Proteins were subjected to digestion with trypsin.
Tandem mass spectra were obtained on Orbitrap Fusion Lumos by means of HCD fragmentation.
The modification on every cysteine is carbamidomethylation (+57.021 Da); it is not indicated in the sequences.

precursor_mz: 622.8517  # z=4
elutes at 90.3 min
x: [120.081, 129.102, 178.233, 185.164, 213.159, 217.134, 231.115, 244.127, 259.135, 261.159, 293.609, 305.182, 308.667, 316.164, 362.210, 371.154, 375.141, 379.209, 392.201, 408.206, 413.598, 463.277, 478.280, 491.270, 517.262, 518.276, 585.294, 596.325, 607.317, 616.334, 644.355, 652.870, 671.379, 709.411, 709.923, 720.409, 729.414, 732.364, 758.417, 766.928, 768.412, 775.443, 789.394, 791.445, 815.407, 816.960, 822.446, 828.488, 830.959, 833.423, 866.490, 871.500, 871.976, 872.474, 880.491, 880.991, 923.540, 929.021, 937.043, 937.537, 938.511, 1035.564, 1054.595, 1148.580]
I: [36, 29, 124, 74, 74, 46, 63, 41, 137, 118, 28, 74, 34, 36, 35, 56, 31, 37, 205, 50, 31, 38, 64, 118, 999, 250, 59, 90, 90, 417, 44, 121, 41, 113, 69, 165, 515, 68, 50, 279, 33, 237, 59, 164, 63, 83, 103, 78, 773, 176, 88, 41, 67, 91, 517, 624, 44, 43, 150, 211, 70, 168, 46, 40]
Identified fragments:
305.182  y3 +SAK
517.262  y5 +PD
259.135  y5++
616.334  y6 +V
308.667  y6++
729.414  y7 +L
828.488  y8 +V
244.127  b2 +KD
671.379  b6
1054.595  b10
596.325  b11++ +H
652.870  b12++ +L
709.411  b13++ +I
766.928  b14++ +D
830.959  b15++ +Q
880.491  b16++ +V
937.043  b17++ +L
129.102  y1-H2O
644.355  b12-NH3++
758.417  b14-NH3++
822.446  b15-NH3++
871.500  b16-H2O++
871.976  b16-NH3++
185.164  int(IV-CO)
213.159  int(IV)
371.154  int(PDSA)
872.474  b16-NH3++ 13C
880.991  b16++ 13C
937.537  b17++ 13C
Candidate peptides:
1) KDIVTNNGVIHLIDQVLVPDSAK: confident, 99%
Molecular formula: C110H186N30O35
Theoretical neutral mass: 2487.3697 Da
Stretches of unproven order: K1-D2, I3-N6, N7-I10, P19-D20, S21-K23
Probable co-eluting peptide: RDALEFTPFAIEVGFR (3+, m/z 623.33): y3 379.209, y4 478.280, y5 607.317, y6 720.409, b6 732.364, y7 791.445, y8 938.511, y9 1035.564, b10 1148.580